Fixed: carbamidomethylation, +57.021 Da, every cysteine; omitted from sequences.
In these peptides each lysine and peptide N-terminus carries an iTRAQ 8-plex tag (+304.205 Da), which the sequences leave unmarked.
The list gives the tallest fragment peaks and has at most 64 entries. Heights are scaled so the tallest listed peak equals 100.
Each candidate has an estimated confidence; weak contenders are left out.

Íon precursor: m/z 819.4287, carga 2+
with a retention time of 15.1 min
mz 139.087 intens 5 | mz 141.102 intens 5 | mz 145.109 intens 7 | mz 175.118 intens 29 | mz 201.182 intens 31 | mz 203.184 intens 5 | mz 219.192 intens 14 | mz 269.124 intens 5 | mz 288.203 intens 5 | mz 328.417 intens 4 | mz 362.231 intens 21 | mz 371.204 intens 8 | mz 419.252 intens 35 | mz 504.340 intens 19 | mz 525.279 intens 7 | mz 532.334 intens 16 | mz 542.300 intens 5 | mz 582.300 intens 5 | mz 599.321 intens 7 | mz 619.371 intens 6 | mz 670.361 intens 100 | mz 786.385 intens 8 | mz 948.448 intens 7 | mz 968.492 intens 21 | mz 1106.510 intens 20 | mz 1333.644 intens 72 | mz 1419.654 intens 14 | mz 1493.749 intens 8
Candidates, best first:
  GGISAYN[Deamidated]AGPGNVR - 99%
Molecular formula: C63[13C]7H112N21[15N]O23
Calculated mass: 1636.8476 Da
Precursor error: -2.9 ppm
Bond coverage: 9 of 13
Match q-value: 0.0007
Organism: Ctenopharyngodon idella
Neutral mass: 1636.843 Da
What each peak is: y1 at 175.118; int(PGN) at 269.124; b1 at 362.231; y3-17 at 371.204; b2 at 419.252; a3 at 504.340; y5-17 at 525.279; b3 at 532.334; y5 at 542.300; y6-17 at 582.300; y6 at 599.321; b4 at 619.371; y7 at 670.361; y9 at 948.448; b7 at 968.492; y11 at 1106.510

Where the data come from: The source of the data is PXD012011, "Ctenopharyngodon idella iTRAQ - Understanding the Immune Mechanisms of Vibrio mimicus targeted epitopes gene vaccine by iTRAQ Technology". This one is from Ctenopharyngodon idella. Digested with trypsin. The experiment used Q Exactive as its mass spectrometer.